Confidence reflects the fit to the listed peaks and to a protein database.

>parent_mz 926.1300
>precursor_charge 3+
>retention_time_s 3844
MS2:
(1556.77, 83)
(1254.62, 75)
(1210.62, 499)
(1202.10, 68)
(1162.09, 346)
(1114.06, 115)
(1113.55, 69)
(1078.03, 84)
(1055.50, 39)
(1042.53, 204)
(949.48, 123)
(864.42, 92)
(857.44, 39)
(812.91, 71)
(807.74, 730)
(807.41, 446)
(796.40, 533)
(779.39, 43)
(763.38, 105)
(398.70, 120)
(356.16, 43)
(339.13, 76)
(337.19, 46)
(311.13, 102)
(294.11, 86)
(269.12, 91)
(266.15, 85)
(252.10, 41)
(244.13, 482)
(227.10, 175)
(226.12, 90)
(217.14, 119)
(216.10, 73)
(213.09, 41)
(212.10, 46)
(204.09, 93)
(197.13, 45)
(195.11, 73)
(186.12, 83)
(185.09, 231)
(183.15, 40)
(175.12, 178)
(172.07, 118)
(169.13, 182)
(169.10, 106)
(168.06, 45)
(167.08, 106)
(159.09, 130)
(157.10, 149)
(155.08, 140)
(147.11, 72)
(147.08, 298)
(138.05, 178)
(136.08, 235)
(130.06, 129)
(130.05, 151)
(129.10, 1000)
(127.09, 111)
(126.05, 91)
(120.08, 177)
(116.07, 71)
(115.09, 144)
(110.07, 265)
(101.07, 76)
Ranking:
  GNPSPPAAGEGQRPPPPLC(+57.02)VPGGGGGAPAR selected as M+1 - 0.90
Chemical formula: C118H187N39O37S | Theoretical neutral mass: 2774.3671 Da | Intensity explained: 31% | Cleavages seen: 11 of 29 | Source protein: Tetratricopeptide repeat protein 9A (TTC9, Q92623) | Protein positions: 12-41 | Taxon: Homo sapiens | Neutral mass: 2775.368 Da (M+1 peak) | Order taken from the database: G1-N2, G9-E10, G11-L18, C19-V20, P21-A29
Annotated peaks: 101.07: imm(Q) | 172.07: b2 | 175.12: y1 | 212.10: int PGG | 226.12: int GAP | 252.10: b3-NH3 | 266.15: int PPA | 269.12: b3 | 337.19: int PPAA | 339.13: b4-NH3 | 356.16: b4 | 398.70: y10 2+ | 779.39: y10-NH3 | 796.40: y10 | 949.48: y20 2+ | 1042.53: y22 2+ | 1055.50: y12 | 1078.03: y23 2+ | 1113.55: y24 2+ | 1114.06: y24 2+ isotope | 1162.09: y25 2+ | 1202.10: y26-NH3 2+ | 1210.62: y26 2+

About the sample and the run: This sample is of Homo sapiens origin. Conditions of this sample: material: peripheral blood mononuclear cells; treatment: inflammatory stimulation plus dexamethasone; extract: cytoplasmic proteins. Digestion: trypsin. The technique used to fragment the peptides was HCD.